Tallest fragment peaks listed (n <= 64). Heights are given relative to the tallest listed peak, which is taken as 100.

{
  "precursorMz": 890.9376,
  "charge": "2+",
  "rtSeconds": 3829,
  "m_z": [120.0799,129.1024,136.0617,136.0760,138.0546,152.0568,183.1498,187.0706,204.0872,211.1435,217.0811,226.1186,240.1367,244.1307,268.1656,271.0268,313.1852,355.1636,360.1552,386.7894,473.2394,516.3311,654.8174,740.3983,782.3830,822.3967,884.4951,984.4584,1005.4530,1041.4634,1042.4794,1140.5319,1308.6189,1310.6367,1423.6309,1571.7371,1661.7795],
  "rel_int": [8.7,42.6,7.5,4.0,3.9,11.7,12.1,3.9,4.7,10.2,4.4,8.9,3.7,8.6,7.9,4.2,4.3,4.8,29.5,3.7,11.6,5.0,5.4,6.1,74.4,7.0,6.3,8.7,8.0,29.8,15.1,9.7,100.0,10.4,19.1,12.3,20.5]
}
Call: LPFDPAVGSDPEFARY
Confidence: 0.90
Formula: C83H117N19O25
Calculated monoisotopic mass: 1779.8468 Da
Precursor error: +7.8 ppm
Backbone bonds with an ion: 5 of 15
From protein: Granule associated Rac and RHOG effector protein 1 (GARRE1, O15063)
Location: 835-850
Assignments: immonium F 120.0799 | immonium Y 136.0760 | a2 183.1498 | b2 211.1435 | internal VGS-H2O 226.1186 | internal VGS 244.1307 | internal PAV 268.1656 | internal PFD 360.1552 | b4 473.2394 | y12²⁺ 654.8174 | b7 740.3983 | y6 782.3830 | y9 1041.4634 | y10 1140.5319 | y12 1308.6189

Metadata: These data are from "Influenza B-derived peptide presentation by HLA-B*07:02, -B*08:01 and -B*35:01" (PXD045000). Source organism: Homo sapiens. Sample details: strain: C1R.B*35:01; material: B-lymphoblastoid cells; genotype: transfected with HLA-B*35:01; treatment: uninfected; extract: HLA class I peptides immunopurified with W6/32 antibody; fraction: pool 9. Keep in mind that nobody digested this sample with a protease before measuring it. MS/MS acquired on Q Exactive.